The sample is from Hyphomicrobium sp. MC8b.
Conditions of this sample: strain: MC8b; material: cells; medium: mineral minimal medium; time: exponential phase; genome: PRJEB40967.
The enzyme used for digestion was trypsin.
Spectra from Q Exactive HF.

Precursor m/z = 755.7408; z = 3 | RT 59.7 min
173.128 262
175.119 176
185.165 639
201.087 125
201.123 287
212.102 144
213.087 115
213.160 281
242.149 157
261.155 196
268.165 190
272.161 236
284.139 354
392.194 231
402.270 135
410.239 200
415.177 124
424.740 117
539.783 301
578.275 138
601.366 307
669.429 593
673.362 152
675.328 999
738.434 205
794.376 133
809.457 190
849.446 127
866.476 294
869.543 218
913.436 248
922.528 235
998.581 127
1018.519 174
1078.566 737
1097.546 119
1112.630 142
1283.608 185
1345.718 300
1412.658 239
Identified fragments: {"261.155": "y2 +NK", "392.194": "y3 +M", "578.275": "y4 +W", "675.328": "y5 +P", "913.436": "y7 +TH", "1097.546": "y9 +AI", "1283.608": "y11 +GE", "1412.658": "y12 +E", "213.160": "b2 +VL", "1018.519": "y18-NH3++", "185.165": "a2", "272.161": "TLG internal", "415.177": "PWM internal"}
Putative peptide: VLQTLGLKEGEAITHPWMNK (confidence 0.90)
PTMs: none | Formula: C102H165N27O29S | Monoisotopic mass: 2264.1987 Da | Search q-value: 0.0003 | From protein: Protein translocase subunit SecA (secA, N0B8Y0) | Residues: 654-673 | Order not fixed by the main ion series: V1-L2, Q3-K8, G10-E11, A12-I13, T14-H15, N19-K20